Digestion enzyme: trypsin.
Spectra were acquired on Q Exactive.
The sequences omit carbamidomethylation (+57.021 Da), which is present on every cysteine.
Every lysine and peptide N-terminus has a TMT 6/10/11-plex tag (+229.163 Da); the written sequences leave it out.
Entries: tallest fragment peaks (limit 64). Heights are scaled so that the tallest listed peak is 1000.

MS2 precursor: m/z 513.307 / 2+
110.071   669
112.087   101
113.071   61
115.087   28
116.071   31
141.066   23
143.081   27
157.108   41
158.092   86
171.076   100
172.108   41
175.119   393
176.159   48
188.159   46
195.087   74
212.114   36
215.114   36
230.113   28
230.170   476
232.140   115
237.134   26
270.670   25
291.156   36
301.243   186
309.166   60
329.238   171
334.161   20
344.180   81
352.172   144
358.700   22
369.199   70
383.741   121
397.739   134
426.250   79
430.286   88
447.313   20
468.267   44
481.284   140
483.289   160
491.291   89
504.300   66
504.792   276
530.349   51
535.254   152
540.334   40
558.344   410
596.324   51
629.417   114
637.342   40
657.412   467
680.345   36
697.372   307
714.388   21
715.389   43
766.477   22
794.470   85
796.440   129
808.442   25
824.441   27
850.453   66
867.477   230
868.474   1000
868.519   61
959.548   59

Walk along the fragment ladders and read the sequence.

In neutral form, the 2+ precursor at m/z 513.307 has a mass of 1024.599 Da.

The y series is read from the C-terminus and starts from water plus a proton (19.018):
y1 175.119: +156.101 = R
y2 232.140: +57.021 = G
y3 369.199: +137.059 = H
y4 468.267: +99.068 = V
y5 596.324: +128.057 = Q
y6 697.372: +101.048 = T
Delta (MH+ - last y): 328.23 = V with the terminal +229.16

From the N-terminus, the b series, with one proton (1.007) as its origin:
b1 329.238: +328.231 = V with the terminal +229.16
b2 430.286: +101.048 = T
b3 558.344: +128.058 = Q
b4 657.412: +99.068 = V
b5 794.470: +137.058 = H
Interval from the last b ion to the full peptide (MH+ less H2O): 213.13 = a mass that would fit G + R, or N + V

Peptide: VTQVHGR | calculated mass: 1024.598 Da.

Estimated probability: 99%
Annotation: Imm-H (110.071) | Imm-R-NH3 (112.087) | y1-H2O (157.108) | y1-NH3 (158.092) | y1 (175.119) | int. HG (195.087) | y2-NH3 (215.114) | int. TQ (230.113) | intact tag (230.170) | y2 (232.140) | int. VH (237.134) | a1 (301.243) | b1 (329.238) | y3-NH3 (352.172) | y3 (369.199) | b5++ (397.739) | b6++ (426.250) | b2 (430.286) | y4 (468.267) | p-H2O++ (504.300) | p-NH3++ (504.792) | a3 (530.349) | b3-H2O (540.334) | b3 (558.344) | y5 (596.324) | a4 (629.417) | b4 (657.412) | y6-NH3 (680.345) | y6 (697.372) | a5 (766.477) | b5 (794.470)